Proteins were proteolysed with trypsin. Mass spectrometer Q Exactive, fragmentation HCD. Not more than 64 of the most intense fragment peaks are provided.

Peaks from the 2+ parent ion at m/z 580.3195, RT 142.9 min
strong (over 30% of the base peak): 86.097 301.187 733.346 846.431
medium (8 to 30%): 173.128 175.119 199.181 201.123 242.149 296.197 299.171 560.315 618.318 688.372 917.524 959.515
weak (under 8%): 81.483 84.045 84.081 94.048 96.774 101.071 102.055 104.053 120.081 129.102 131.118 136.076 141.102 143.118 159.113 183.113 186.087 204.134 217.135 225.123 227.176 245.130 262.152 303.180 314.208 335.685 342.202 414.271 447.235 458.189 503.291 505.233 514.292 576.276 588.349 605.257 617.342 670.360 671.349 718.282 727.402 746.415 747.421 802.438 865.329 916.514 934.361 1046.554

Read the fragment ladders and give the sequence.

The 2+ precursor ion, m/z 580.3195, has neutral mass 1158.624 Da.

Here is the y series, read from the C-terminus and starting from water plus a proton (19.018):
y1 175.119: +156.101 = R
y2 262.152: +87.033 = S
y4 505.233: +243.081 = a gap, perhaps D + Q, or E + N, or G + W
y5 618.318: +113.085 = L/I
y6 733.346: +115.028 = D
y7 846.431: +113.085 = L/I
y8 959.515: +113.084 = L/I
y9 1046.554: +87.039 = S
MH+ minus the last y ion: 113.08 = L/I

Series: b; read from: N-terminus; start: a proton (1.007):
b2 201.123: +200.116 = a gap, perhaps L/I + S, or T + V
b3 314.208: +113.085 = L/I

These steps get as far as LSLLDL{243.081}SR, leaving the gaps open. Read L as L or I.

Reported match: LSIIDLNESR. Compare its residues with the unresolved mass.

243.081 = NE (calculated 243.086)
The peptide's calculated mass is 1158.624 Da.

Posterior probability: 99%
Ion assignments:
84.045	imm(E-H2O)
86.097	imm(L/I)
102.055	imm(E)
173.128	a2
175.119	y1
183.113	b2-H2O
199.181	internal-II-CO
201.123	b2
227.176	internal-II
262.152	y2
296.197	b3-H2O
314.208	b3
342.202	internal-IID
505.233	y4
618.318	y5
733.346	y6
846.431	y7
959.515	y8
1046.554	y9
Probable second peptide in the scan: FPSASDMESVQGSIQR (3+), giving b2 245.130, y2 303.180, y4 503.291, y5 560.315, b6 605.257, y6 688.372